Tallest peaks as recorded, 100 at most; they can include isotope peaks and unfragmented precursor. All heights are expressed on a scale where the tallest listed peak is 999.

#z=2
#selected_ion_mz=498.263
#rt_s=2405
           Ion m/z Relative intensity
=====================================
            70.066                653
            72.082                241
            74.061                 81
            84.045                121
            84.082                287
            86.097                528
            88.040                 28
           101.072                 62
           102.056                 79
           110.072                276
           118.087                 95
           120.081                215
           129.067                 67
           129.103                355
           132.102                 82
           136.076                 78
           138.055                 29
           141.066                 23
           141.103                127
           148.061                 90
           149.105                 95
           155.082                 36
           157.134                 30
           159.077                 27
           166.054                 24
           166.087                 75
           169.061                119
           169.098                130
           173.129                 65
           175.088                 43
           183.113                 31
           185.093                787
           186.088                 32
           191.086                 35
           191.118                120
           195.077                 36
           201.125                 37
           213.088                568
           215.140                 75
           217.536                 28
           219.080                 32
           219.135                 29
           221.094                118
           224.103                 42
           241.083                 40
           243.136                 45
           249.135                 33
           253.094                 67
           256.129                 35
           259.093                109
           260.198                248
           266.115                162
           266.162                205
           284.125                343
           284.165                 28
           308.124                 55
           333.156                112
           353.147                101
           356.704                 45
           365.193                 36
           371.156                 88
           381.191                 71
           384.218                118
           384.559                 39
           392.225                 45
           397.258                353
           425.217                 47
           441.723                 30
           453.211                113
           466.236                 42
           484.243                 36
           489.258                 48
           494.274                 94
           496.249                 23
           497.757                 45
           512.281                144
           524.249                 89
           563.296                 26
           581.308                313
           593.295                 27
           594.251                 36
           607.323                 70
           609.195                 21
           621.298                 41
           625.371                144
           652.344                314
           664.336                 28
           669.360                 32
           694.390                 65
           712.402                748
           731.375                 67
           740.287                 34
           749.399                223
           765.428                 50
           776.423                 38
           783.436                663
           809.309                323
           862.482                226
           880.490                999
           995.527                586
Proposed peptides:
#1 DPASLDHKL	99%
Modified residues: none
Elemental formula: C43H70N12O15
Calculated mass: 994.5084 Da
Intensity explained: 62%
Cleavages seen: 8 of 8
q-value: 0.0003
Protein match: Formin-binding protein 1 (FNBP1, Q96RU3)
Species: Homo sapiens
Neutral mass: 994.511 Da
Order not shown by the fragments: none
Matched peaks: 70.07 [imm P], 84.08 [imm K-NH3], 86.10 [imm L/I], 88.04 [a1+], 110.07 [imm H], 132.10 [y1+], 141.07 [int. AS-H2O], 141.10 [int. PA-CO], 159.08 [int. AS], 169.10 [int. PA], 173.13 [int. SL-CO], 183.11 [int. SL-H2O], 185.09 [a2+], 195.08 [b2-H2O+], 201.13 [int. SL], 213.09 [b2+], 253.09 [int. DH], 256.13 [a3+], 260.20 [y2+], 266.12 [b3-H2O+], 266.16 [int. HK], 284.13 [b3+], 353.15 [b4-H2O+], 356.70 [y6++], 371.16 [b4+], 381.19 [int. DHK], 392.23 [y7++], 397.26 [y3+], 453.21 [int. SLDH], 466.24 [b5-H2O+], 484.24 [b5+], 489.26 [parent-H2O++], 494.27 [y4-H2O+], 512.28 [y4+], 621.30 [int. PASLDH], 625.37 [y5+], 694.39 [y6-H2O+], 712.40 [y6+], 765.43 [y7-H2O+], 783.44 [y7+], 862.48 [y8-H2O+], 880.49 [y8+]

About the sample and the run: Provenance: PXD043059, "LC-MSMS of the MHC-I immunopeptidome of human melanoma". The biological material was derived from Homo sapiens. Recorded for this sample: extract: MHC class I immunoprecipitated peptides. Take into account that no protease digestion was applied to these peptides. MS used: orbitrap.